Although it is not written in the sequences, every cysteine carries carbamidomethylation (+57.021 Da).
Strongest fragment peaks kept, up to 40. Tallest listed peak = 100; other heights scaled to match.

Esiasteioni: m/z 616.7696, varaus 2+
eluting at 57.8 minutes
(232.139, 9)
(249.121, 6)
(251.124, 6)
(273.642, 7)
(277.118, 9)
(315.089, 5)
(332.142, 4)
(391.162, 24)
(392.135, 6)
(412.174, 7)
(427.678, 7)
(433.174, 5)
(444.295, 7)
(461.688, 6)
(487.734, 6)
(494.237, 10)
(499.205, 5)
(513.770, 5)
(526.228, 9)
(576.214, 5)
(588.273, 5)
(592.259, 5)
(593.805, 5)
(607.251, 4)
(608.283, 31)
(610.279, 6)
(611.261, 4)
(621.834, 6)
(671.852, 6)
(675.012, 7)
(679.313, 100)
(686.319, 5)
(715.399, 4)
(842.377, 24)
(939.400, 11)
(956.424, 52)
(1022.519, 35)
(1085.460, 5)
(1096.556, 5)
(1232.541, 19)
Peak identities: {"y2+": 232.14, "y4+": 494.24, "y5+": 608.28, "y6+": 679.31, "y7+": 842.38, "y8+": 956.42, "y9+": 1085.46, "b2+": 277.12, "b3+": 391.16, "y8-NH3+": 939.40, "b5-H2O+": 607.25, "a2+": 249.12}
Hits:
* FENYANFDGR 99%
Calculated mass: 1231.5258 Da
Share of listed intensity explained: 59%
Bonds covered: 7 of 9
Source protein: DUF805 domain-containing protein (Fjoh_0838, A5FLN8)
Protein's organism: Flavobacterium johnsoniae
Order taken from the database: F7-D8, G9-R10

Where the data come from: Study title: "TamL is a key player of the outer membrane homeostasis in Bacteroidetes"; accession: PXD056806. The sample under study is from Flavobacterium johnsoniae. Conditions of this sample: medium: CYE medium. Proteins were cut into peptides with trypsin. Spectrometer: timsTOF Pro.